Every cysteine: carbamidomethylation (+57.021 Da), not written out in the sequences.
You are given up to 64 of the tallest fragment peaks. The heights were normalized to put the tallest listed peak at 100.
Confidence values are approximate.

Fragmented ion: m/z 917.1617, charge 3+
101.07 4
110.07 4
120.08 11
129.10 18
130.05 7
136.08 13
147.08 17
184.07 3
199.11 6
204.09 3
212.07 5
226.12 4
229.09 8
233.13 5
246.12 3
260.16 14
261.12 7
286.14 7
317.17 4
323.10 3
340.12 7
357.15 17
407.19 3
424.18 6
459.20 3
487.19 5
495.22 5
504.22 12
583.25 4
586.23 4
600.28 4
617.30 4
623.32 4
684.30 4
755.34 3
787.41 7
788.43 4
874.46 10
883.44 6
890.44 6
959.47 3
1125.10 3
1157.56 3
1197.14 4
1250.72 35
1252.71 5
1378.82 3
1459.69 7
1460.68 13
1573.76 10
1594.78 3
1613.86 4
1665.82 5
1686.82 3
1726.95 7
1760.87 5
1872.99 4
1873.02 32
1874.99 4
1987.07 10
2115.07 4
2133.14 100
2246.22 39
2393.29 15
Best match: NNQFLPYPYYAKPAAVRSPAQILQ
Confidence in the match: 0.90
Modified residues: none
Elemental formula: C129H193N33O34
Monoisotopic mass: 2748.4388 Da
Precursor error: +8.9 ppm
From protein: Kappa-casein (CSN3, P02668)
Species: Bos taurus
Measured neutral mass: 2748.463 Da
Residues whose order the peaks leave open: P6-Y7, P8-A11, P13-I22
Peak identities: 147.08 is y1 | 260.16 is y2 | 1250.72 is y12 | 1378.82 is y13 | 1873.02 is y17 | 2133.14 is y19 | 2246.22 is y20 | 2393.29 is y21 | 1197.14 is y21^2 | 229.09 is b2 | 357.15 is b3 | 504.22 is b4 | 617.30 is b5 | 130.05 is y1-17 | 212.07 is b2-17 | 340.12 is b3-17 | 487.19 is b4-17 | 600.28 is b5-17 | 233.13 is PY-28 internal | 261.12 is PY internal | 424.18 is YPY internal | 495.22 is PYYA internal | 623.32 is PYYAK internal | 684.30 is PYPYY internal | 755.34 is PYPYYA internal | 120.08 is imm F | 136.08 is imm Y

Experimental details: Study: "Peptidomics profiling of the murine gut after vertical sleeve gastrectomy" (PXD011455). Taxonomy: Mus musculus. Sample details: extract: 80% acetonitrile supernatant, HLB solid phase extraction, reduced and alkylated peptides. Enzyme: none (no digestion step). What were the spectra measured on? Q Exactive.